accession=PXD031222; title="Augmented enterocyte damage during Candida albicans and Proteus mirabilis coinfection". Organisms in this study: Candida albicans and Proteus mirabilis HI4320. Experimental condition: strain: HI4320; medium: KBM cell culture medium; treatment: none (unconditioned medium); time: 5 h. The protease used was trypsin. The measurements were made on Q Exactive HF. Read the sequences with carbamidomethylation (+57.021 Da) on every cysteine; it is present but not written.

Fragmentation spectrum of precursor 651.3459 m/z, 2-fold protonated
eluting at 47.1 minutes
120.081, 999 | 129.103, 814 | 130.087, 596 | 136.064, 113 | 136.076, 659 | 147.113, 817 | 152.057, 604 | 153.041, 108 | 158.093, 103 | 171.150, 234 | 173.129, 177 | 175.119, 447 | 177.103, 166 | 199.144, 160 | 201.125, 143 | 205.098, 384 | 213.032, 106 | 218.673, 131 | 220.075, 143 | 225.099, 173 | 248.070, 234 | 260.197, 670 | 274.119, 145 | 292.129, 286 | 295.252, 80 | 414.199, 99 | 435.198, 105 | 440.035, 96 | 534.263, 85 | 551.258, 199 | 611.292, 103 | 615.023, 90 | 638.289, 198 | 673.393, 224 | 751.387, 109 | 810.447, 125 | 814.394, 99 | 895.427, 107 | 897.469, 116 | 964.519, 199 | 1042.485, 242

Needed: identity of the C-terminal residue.
Lysine, written K.

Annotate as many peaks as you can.
F immonium 120.081 | y1-H2O 129.103 | y1-NH3 130.087 | y1 147.113 | int. SL-CO 173.129 | a2 177.103 | int. SL 201.125 | b2 205.098 | int. SH 225.099 | y2 260.197 | b3-H2O 274.119 | b3 292.129 | int. GQLD 414.199 | b6-H2O 611.292 | y6 673.393 | y7 810.447 | b8 814.394 | y8 897.469 | b10 1042.485

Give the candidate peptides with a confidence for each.
  FGSLSHGQLDIK [0.99]

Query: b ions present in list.
b2, b3, b8 and b10.

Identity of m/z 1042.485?
The peak at m/z 1042.485 comes from b10, that is, the first 10 residues (FGSLSHGQLD), charge 1+.

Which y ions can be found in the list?
y1, y2, y6, y7 and y8.

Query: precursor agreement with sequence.
The calculated value is m/z 651.3461, and the resulting error is -0.2 ppm.